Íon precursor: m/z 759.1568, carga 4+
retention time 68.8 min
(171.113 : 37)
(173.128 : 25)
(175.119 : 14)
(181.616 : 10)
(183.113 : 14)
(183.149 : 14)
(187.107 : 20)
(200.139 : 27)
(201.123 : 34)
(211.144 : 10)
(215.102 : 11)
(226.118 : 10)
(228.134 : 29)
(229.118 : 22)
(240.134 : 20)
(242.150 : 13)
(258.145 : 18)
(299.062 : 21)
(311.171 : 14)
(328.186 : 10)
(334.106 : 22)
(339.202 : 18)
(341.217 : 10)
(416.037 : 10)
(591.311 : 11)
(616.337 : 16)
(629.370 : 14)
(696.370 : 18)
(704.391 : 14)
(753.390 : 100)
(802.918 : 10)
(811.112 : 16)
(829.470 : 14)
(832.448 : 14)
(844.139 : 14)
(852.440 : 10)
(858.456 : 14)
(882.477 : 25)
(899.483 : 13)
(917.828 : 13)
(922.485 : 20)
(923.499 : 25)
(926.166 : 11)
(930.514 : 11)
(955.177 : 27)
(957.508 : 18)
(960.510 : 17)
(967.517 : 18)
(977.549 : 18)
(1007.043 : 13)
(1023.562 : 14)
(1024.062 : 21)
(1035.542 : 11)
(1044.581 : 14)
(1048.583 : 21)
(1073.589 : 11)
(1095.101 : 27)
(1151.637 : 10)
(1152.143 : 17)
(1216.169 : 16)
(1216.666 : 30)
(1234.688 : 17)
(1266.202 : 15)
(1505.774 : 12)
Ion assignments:
* 171.113 = b2
* 1216.666 = y11-H2O
* 1095.101 = y19++
* 955.177 = y25+++
* 882.477 = y23+++
* 334.106 = int SMD
* 1048.583 = y9
* 240.134 = b3-H2O
* 977.549 = y8
* 258.145 = b3
* 1234.688 = y11
* 1152.143 = y20++ isotope
* 1216.169 = y21++
* 811.112 = y21+++
* 629.370 = y6
* 175.119 = y1
* 844.139 = y22+++
* 1044.581 = y18++
* 242.150 = int IGA
* 930.514 = y16++
* 926.166 = y24+++
* 1151.637 = y20++
* 341.217 = int NLL
Sequences that fit: {"VASMDVELTVEERNLLSVAYK[Carbamidomethyl]NVIGAR": "leaning, 75%"}
Neutral mass: 3032.598 Da

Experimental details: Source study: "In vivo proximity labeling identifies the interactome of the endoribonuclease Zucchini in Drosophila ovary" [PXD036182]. Species sampled: Drosophila melanogaster. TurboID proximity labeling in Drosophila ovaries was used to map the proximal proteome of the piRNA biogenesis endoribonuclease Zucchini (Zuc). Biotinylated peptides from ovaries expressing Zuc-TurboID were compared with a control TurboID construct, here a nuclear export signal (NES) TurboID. Sample details: material: ovary; genotype: transgenic Zucchini-TurboID; treatment: bait: Zucchini-TurboID; extract: streptavidin-enriched biotinylated peptides. Enzymatic digestion was performed using trypsin. Measured on Orbitrap Eclipse (HCD).